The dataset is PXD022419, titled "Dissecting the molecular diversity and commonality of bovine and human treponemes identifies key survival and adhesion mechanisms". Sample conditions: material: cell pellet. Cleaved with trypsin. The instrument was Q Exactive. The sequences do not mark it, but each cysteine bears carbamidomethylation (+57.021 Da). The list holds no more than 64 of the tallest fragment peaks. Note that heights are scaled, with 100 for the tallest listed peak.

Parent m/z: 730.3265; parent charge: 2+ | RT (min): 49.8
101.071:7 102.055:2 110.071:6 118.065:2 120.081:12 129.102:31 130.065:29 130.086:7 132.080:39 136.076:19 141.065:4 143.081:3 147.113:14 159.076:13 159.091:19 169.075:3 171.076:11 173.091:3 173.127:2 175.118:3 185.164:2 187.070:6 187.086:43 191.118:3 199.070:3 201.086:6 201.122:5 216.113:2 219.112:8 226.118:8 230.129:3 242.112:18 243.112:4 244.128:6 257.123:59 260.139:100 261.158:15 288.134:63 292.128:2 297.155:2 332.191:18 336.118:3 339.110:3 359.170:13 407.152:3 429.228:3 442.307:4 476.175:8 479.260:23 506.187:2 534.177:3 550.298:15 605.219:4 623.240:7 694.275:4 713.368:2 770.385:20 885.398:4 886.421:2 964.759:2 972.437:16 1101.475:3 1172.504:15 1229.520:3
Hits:
  TWAESN(+0.98)GYAFANK	0.99
Chemical formula: C66H90N16O22
Theoretical neutral mass: 1458.6416 Da
Error: -2.1 ppm
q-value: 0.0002
Neutral mass: 1458.638 Da
Order not shown by the fragments: T1-W2
Fragment ions:
- 147.113: y1+
- 261.158: y2+
- 332.191: y3+
- 479.260: y4+
- 550.298: y5+
- 713.368: y6+
- 770.385: y7+
- 885.398: y8+
- 972.437: y9+
- 1101.475: y10+
- 1172.504: y11+
- 288.134: b2+
- 359.170: b3+
- 129.102: y1-H2O+
- 130.086: y1-NH3+
- 244.128: y2-NH3+
- 260.139: a2+
- 173.091: AE-CO internal
- 191.118: AF-CO internal
- 201.086: AE internal
- 219.112: AF internal
- 292.128: GYA internal
- 336.118: N(+0.98)GY internal
- 407.152: N(+0.98)GYA internal
- 102.055: E immonium
- 120.081: F immonium
- 136.076: Y immonium
- 159.091: W immonium